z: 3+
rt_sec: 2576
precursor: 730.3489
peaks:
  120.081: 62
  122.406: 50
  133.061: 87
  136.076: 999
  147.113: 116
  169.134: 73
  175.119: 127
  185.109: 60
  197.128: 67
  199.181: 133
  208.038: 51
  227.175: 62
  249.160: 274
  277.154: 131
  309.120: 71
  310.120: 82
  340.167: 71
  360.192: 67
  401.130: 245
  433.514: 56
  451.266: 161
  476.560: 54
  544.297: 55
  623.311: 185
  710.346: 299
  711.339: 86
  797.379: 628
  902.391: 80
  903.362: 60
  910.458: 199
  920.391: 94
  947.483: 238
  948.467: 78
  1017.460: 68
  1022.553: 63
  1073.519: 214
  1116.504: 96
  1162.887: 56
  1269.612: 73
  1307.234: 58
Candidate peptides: {"LYNPDSETPVYISSGDYIR": "99%"}
Modified residues: none | Elemental formula: C98H145N23O34 | Monoisotopic mass: 2188.0324 Da | Mass error: -3.4 ppm | Cleavages seen: 10 of 18 | Observed mass: 2188.025 Da
Annotation: 175.119 y1 | 451.266 y3 | 623.311 y5 | 710.346 y6 | 797.379 y7 | 910.458 y8 | 1073.519 y9 | 277.154 b2 | 920.391 b8 | 1017.460 b9 | 1116.504 b10 | 902.391 b8-H2O | 903.362 b8-NH3 | 249.160 a2 | 169.134 int PV-CO | 197.128 int PV | 360.192 int PVY | 136.076 immonium Y

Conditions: The protein sample was treated with trypsin for digestion. The spectra come from Q Exactive HF, and fragmentation was by HCD.